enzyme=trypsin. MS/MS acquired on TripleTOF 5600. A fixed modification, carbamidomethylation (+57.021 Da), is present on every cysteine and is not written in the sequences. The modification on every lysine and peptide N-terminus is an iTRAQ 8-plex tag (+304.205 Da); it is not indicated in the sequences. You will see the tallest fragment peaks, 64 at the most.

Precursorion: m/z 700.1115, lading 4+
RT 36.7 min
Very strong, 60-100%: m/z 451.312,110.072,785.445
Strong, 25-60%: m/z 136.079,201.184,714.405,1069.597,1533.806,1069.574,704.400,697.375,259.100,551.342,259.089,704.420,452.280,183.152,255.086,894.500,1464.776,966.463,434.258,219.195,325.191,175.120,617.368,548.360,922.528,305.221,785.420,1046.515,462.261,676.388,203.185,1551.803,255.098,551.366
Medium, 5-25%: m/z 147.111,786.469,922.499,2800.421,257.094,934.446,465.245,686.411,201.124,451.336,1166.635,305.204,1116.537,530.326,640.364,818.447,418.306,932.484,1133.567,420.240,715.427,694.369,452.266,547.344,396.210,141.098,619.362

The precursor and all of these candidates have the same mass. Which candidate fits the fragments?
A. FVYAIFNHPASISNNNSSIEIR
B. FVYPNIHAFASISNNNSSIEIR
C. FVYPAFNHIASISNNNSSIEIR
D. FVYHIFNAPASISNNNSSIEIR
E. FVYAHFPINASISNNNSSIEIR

E, sequence FVYAHFPINASISNNNSSIEIR.

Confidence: almost certain
Annotation: 110.072 immonium H, 136.079 immonium Y, 175.120 y1, 201.124 int SI, 452.280 b1, 530.326 y4, 551.342 b2, 617.368 y5, 640.364 b8(2+), 686.411 a3, 697.375 b9(2+), 704.400 y6, 714.405 b3, 785.445 b4, 818.447 y7, 922.499 b5, 932.484 y8, 1046.515 y9, 1069.574 b6, 1116.537 y10-17, 1133.567 y10, 1166.635 b7, 1464.776 b10, 1533.806 b11-18, 1551.803 b11